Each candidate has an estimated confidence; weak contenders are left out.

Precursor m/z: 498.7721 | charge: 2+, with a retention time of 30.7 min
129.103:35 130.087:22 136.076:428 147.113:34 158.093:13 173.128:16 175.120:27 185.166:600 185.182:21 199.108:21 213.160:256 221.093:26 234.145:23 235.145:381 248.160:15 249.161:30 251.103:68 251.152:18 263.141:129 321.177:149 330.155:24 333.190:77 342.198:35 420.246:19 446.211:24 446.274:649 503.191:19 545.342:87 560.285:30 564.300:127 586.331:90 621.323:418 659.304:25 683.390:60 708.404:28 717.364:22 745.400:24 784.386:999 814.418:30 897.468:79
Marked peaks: y1 +K at 147.113 | y2 +S at 234.145 | y3 +S at 321.177 | y4 +V at 420.246 | y6 +GS at 564.300 | y7 +G at 621.323 | y8 +Y at 784.386 | y9 +L at 897.468 | b2 +VL at 213.160 | y1-H2O at 129.103 | y1-NH3 at 130.087 | a2 at 185.166 | YG internal at 221.093 | immonium Y at 136.076
Call: VLYGGSVSSK
Probability: 99%
Alternatives: none
Calculated monoisotopic mass: 995.5288 Da; Matched intensity: 62%; Cleavages seen: 8 of 9; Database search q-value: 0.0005

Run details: Enzymatic digestion was performed using trypsin. The peptide ions were fragmented by HCD; the mass spectrometer was Q Exactive.